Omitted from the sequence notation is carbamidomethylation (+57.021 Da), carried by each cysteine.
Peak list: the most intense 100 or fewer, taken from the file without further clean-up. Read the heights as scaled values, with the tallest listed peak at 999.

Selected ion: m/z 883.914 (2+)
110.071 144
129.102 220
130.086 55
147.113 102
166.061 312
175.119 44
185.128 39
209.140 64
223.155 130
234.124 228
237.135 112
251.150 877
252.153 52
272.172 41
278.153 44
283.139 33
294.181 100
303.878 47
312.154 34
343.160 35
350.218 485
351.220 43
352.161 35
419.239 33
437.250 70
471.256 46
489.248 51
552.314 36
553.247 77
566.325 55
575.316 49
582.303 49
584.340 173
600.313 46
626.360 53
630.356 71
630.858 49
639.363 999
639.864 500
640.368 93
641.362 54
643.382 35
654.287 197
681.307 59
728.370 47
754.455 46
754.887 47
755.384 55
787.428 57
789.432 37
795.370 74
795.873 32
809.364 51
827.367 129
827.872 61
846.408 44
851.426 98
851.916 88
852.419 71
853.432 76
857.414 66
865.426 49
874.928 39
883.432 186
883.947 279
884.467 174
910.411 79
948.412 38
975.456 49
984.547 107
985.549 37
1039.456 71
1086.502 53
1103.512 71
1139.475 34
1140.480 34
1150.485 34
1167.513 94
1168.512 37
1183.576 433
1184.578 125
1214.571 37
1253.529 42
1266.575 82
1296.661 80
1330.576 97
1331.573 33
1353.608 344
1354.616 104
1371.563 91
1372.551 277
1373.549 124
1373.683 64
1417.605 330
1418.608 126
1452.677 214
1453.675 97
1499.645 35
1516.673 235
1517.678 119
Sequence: IHVSYQETQQM[+15.9949]QMK (very strong, 99%)
Chemical formula: C74H119N21O25S2 | Monoisotopic mass: 1765.8127 Da | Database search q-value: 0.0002
Marked peaks:
ion	m/z
b2	251.15
b3	350.22
y11-CH4SO	1353.61
y11	1417.61
y12	1516.67
y1-H2O	129.10
y12-CH4SO	1452.68
immonium H	110.07
a2	223.16
y13++	827.37
y11 isotope	1418.61
y12 isotope	1517.68
y11-CH4SO isotope	1354.62
y1	147.11
y10	1330.58
y12-CH4SO isotope	1453.68
y9	1167.51
p-CH4SO++	851.92
y10-CH4SO	1266.58
y7	910.41
y4	553.25
y13-CH4SO++	795.37
p-CH4SO++ isotope	852.42
y9-CH4SO	1103.51
y8	1039.46
b4	437.25
b7	857.41
y13++ isotope	827.87
y5	681.31
y1-NH3	130.09
b2 isotope	252.15
y6	809.36
y4-CH4SO	489.25
b5-H2O	582.30
y8-CH4SO	975.46
b6	728.37
b5	600.31
y7-CH4SO	846.41
y2	278.15
b3 isotope	351.22
b10	1214.57
y9 isotope	1168.51
y12-NH3	1499.65
y9-NH3	1150.49
b4-H2O	419.24
y10 isotope	1331.57
y13-CH4SO++ isotope	795.87

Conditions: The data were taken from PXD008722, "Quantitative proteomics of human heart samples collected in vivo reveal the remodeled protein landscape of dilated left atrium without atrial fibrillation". The sample was taken from Homo sapiens. Conditions of this sample: material: right atrium biopsy; clinical group: mitral valve regurgitation; fraction: 11. Enzyme used for proteolysis: trypsin. Fragmentation was carried out by HCD, with Q Exactive as the instrument.